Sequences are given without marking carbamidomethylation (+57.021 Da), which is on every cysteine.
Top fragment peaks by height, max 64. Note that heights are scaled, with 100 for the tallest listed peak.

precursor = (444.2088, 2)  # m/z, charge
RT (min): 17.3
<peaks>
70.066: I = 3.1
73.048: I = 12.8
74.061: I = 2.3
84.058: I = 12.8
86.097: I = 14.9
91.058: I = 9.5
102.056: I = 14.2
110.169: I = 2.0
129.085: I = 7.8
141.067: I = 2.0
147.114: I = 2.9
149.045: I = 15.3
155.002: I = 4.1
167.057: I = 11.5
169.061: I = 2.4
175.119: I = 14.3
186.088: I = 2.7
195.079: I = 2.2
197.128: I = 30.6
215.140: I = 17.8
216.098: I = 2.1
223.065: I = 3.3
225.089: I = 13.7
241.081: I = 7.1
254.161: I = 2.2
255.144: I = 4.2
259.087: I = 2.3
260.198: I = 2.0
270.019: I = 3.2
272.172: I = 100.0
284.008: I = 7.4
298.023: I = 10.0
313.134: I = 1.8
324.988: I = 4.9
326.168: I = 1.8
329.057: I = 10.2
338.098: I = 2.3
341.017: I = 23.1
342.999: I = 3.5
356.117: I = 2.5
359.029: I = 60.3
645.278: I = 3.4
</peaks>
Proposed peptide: ELEEDPR (probable)
PTMs: none
Calculated mass: 886.4032 Da
Precursor mass error: -0.2 ppm
Cleavages seen: 3 of 6
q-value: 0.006
From protein: Phosphoenolpyruvate carboxylase (ppc, Q04KL8)
Protein positions: 436-442
Protein's organism: Streptococcus pneumoniae
Neutral mass: 886.403 Da
Residues the ladder does not order: E1-L2, E3-D5
Fragment annotation: y1 +R at 175.119, y2 +P at 272.172, y5 +EED at 645.278, y2-18 at 254.161, y2-17 at 255.144, a1 at 102.056, a2 at 215.140, imm(P) at 70.066, imm(L/I) at 86.097

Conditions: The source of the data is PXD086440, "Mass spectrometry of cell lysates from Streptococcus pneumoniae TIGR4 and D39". Species in the dataset: Streptococcus pneumoniae TIGR4 and Streptococcus pneumoniae D39. Recorded for this sample: strain: D39; genotype: wild type; material: cell lysate; extract: size-exclusion fractions 4-5, >10 kDa, SDS-PAGE band. Protease used: trypsin. These spectra were measured on Q Exactive HF.